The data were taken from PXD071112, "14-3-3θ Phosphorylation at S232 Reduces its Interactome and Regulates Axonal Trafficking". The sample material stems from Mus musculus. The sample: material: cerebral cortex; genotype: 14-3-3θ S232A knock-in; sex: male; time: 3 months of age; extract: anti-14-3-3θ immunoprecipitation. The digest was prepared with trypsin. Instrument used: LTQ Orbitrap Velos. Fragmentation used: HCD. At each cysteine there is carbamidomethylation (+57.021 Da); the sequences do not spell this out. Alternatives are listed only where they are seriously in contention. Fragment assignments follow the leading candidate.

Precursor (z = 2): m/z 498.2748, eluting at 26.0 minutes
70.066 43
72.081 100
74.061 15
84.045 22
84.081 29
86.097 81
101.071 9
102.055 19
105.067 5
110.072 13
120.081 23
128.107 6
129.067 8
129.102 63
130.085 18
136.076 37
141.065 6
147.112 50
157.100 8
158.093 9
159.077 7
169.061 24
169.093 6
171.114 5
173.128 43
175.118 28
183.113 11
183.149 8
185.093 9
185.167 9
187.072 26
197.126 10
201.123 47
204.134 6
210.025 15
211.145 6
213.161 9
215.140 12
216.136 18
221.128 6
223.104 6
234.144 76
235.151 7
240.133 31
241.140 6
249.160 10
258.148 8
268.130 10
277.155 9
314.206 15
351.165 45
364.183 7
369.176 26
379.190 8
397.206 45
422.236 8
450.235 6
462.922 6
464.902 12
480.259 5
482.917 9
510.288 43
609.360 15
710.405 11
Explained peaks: imm. V = 72.081; imm. T = 74.061; imm. E-H2O = 84.045; imm. K-NH3 = 84.081; imm. L/I = 86.097; a1 = 102.055; y1-H2O = 129.102; y1-NH3 = 130.085; imm. Y = 136.076; y1 = 147.112; internal-GV = 157.100; a2 = 159.077; b2-H2O = 169.061; internal-VT-CO = 173.128; internal-VT-H2O = 183.113; internal-VL-CO = 185.167; b2 = 187.072; internal-VT = 201.123; internal-VL = 213.161; y2-H2O = 216.136; y2 = 234.144; y2 isotope = 235.151; internal-LY-CO = 249.160; a3 = 258.148; b3-H2O = 268.130; internal-LY = 277.155; internal-TVL = 314.206; internal-LYS = 364.183; b4-H2O = 369.176; y3-H2O = 379.190; y3 = 397.206; y4 = 510.288; y5 = 609.360; y6 = 710.405
Call: EGVTVLYSK
Estimated confidence: 99%
Precursor mass error: +1.5 ppm; Matched intensity: 72%; Protein: HECT-type E3 ubiquitin transferase (Herc1, E9PZP8); Species: Mus musculus; Precursor neutral mass: 994.535 Da